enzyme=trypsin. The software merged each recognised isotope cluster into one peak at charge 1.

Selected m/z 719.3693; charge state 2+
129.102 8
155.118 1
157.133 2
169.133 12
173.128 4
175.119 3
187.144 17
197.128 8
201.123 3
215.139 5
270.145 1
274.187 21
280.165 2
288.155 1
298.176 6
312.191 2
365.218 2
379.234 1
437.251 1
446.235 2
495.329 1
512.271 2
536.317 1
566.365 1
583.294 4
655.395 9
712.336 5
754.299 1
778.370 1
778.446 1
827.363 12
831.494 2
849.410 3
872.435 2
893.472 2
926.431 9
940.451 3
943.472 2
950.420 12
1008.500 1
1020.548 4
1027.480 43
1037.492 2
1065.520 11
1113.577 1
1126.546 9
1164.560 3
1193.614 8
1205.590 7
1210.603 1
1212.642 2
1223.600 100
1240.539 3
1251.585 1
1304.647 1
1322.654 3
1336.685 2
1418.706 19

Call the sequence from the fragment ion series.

The precursor, m/z 719.3693 with charge state 2+, has neutral mass 1436.724 Da.

The y ions, taken from the C-terminus, build up from water plus a proton (19.018):
y1 175.119: +156.101 = R
y2 274.187: +99.068 = V
y4 446.235: +172.048 = a gap that fits D + G (order open)
y5 583.294: +137.059 = H
y6 712.336: +129.042 = E
y7 827.363: +115.027 = D
y8 926.431: +99.068 = V
y9 1027.480: +101.049 = T
y10 1126.546: +99.066 = V
y11 1223.600: +97.054 = P
y12 1336.685: +113.085 = L/I
Delta mass, final y ion to intact peptide (MH+): 101.05 = T

Reading from the N-terminal end, the b series starts at a proton (1.007):
b2 215.139: +214.132 = a gap that fits L/I + T (order open)
b3 312.191: +97.052 = P
b(n) 1164.560: +852.369 = an open gap
From the final b ion to the whole peptide (MH+ minus water): 255.16 = a gap that fits R + V (order open)

The steps fix TLPVTVDEH<gap 172.048>VR, where a mass stands for residues that they leave open. L is written for L/I.

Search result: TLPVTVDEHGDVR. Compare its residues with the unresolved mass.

Gap 172.048 -> GD (172.048)
Total: 1436.726 Da calculated, 1436.724 Da from the precursor.

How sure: 99%
Peak labels:
173.128: internal VT-CO
175.119: y1
187.144: a2
197.128: b2-H2O
201.123: internal VT
215.139: b2
274.187: y2
280.165: internal PVT-H2O
298.176: internal PVT
312.191: b3
446.235: y4
512.271: internal PVTVD
583.294: y5
712.336: y6
827.363: y7
926.431: y8
1027.480: y9
1126.546: y10
1164.560: b11
1205.590: y11-H2O
1223.600: y11
1336.685: y12